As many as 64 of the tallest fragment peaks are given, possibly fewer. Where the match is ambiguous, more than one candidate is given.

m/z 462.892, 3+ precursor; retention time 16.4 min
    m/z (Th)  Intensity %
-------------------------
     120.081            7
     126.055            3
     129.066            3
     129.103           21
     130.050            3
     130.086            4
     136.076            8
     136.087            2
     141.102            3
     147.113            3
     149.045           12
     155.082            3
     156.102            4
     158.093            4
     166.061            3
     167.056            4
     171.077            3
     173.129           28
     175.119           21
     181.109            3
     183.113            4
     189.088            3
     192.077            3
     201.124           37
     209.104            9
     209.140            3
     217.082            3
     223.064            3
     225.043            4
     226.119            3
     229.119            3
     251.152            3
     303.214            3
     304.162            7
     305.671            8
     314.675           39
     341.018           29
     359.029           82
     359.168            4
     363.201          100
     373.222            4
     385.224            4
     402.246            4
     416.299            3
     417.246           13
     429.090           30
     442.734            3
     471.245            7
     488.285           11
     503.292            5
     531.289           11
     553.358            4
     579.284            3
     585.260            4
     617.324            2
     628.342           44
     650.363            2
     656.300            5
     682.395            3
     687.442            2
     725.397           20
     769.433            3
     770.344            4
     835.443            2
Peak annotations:
175.119 → y1 +R
304.162 → y2 +E
417.246 → y3 +L
488.285 → y4 +A
617.324 → y5 +E
359.168 → b3 +N[Deamidated]SR
585.260 → b5 +PE
656.300 → b6 +A
770.344 → b7 +N
158.093 → y1-NH3
Suggested sequence: N[Deamidated]SRPEANEALER (90%)
Modifications: deamidation on N1
Chemical formula: C55H91N19O23
Theoretical neutral mass: 1385.6535 Da
Intensity explained: 11%
Taxon: Mus musculus
Neutral mass: 1385.654 Da
Stretches of unproven order: N1-R3, P4-E5

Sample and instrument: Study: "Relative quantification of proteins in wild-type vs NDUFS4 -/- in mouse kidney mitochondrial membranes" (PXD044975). The sample is from Mus musculus. Proteins were proteolysed with trypsin. For these measurements the instrument was Q Exactive HF and fragmentation was done by HCD.